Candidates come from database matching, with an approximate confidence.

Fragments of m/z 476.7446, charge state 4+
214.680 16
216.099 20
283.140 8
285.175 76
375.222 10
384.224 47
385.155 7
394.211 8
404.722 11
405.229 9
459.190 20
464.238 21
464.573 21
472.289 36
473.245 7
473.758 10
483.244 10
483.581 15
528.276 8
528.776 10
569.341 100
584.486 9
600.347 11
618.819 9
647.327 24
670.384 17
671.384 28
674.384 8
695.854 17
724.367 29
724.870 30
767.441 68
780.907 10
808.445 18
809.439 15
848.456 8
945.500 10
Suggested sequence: AGSQLGPGYQHHAQPK(lac)R (probable, 85%)
Chemical formula: C82H126N28O25
Mass error: +2.3 ppm
Bond coverage: 11 of 16
From protein: Kinesin-like protein KIF23 (KIF23, Q02241)
Residues the ladder does not order: A1-S3, Y9-Q10, P15-R17
Fragment ions: y3+ (472.289); y4+ (600.347); y5+ (671.384); y6+ (808.445); y6++ (404.722); y7+ (945.500); y9++ (618.819); y10++ (647.327); y11++ (695.854); y11+++ (464.238); y12++ (724.367); y12+++ (483.244); y13++ (780.907); b3+ (216.099); y8-NH3++ (528.776); y11+++ iso1 (464.573); y12+++ iso1 (483.581); y12++ iso1 (724.870)

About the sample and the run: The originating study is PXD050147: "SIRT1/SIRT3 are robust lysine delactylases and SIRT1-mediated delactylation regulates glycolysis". The biological material was derived from Homo sapiens. Digested with trypsin. Fragmentation: HCD; instrument: Q Exactive HF.